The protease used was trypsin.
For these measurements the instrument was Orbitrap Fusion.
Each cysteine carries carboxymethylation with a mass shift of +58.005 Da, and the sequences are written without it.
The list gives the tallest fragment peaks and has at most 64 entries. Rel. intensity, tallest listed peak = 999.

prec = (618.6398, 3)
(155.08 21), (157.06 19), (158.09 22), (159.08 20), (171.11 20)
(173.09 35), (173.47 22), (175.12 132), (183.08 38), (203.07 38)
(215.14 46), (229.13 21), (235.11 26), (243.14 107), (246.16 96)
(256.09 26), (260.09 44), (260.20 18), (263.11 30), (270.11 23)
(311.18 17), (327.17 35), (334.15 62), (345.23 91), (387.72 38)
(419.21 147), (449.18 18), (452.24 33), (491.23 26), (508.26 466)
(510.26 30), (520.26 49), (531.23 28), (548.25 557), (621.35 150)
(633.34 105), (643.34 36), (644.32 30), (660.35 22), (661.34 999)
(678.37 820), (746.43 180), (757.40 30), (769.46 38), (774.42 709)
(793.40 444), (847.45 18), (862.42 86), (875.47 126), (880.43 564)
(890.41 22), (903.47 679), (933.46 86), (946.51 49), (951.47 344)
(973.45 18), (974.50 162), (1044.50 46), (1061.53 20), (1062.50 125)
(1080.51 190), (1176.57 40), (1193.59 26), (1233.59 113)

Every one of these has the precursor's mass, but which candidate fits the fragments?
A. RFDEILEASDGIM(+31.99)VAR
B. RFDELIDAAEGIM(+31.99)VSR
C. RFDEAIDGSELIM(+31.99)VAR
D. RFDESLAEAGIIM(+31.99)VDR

Option A: RFDEILEASDGIM(+31.99)VAR. Number of matched b and y ions: 23 for A, 8 for B, 9 for C and 3 for D.

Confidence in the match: fairly high, 90%
Matched peaks: 158.09 is y1-NH3; 159.08 is AS internal; 171.11 is GI internal; 175.12 is y1; 203.07 is SD internal; 215.14 is EI-CO internal; 229.13 is y2-NH3; 243.14 is EI internal; 246.16 is y2; 260.09 is SDG internal; 263.11 is FD internal; 311.18 is y5++; 334.15 is GIM(+31.99) internal; 345.23 is y3; 387.72 is b6++; 419.21 is b3; 449.18 is DGIM(+31.99) internal; 452.24 is b7++; 491.23 is y4-NH3; 508.26 is y4; 520.26 is a4; 531.23 is b4-NH3; 548.25 is b4; 621.35 is y5; 633.34 is a5; 661.34 is b5; 678.37 is y6; 746.43 is a6; 757.40 is b6-NH3; 774.42 is b6; 793.40 is y7; 862.42 is y8-H2O; 875.47 is a7; 880.43 is y8; 903.47 is b7; 933.46 is y9-H2O; 946.51 is a8; 951.47 is y9; 974.50 is b8; 1061.53 is b9; 1062.50 is y10-H2O; 1080.51 is y10; 1176.57 is b10; 1193.59 is y11; 1233.59 is b11